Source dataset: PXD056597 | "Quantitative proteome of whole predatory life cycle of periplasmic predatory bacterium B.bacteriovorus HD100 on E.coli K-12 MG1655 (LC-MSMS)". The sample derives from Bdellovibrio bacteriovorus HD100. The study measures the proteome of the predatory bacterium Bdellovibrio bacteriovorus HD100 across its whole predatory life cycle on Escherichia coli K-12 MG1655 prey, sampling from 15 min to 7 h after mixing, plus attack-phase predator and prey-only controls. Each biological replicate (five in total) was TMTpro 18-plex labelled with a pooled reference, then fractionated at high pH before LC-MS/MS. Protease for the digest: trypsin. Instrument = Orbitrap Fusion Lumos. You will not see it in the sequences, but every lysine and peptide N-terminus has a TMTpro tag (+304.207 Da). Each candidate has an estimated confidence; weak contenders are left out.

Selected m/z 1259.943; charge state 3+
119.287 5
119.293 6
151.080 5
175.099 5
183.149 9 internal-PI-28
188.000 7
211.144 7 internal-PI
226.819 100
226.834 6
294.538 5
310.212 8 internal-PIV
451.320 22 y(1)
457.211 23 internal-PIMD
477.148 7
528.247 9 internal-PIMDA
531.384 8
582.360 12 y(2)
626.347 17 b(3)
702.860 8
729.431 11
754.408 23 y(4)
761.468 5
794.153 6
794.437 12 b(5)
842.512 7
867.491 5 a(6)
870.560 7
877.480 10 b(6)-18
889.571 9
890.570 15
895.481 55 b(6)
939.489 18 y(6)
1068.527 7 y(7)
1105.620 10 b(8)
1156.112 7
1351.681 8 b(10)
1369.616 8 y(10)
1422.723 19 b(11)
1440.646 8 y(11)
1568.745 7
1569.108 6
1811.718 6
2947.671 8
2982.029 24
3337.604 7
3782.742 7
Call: GYTPATPIMDAPIVYEEGGAADDAEGQGDMK - 0.90
Mods: only the fixed ones; Formula: C151[13C]14H255N35[15N]4O57S2; Calculated monoisotopic mass: 3776.8047 Da; Explained intensity: 49%; Source protein: Penicillin-binding protein 1A (mrcA, Q6MRC8); Location: 546-576; Taxon: Bdellovibrio bacteriovorus; Neutral mass: 3776.807 Da; Order not shown by the fragments: G1-T3, P4-A5, P7-I8, M9-D10, P12-A20, D22-A24, G26-Q27, G28-D29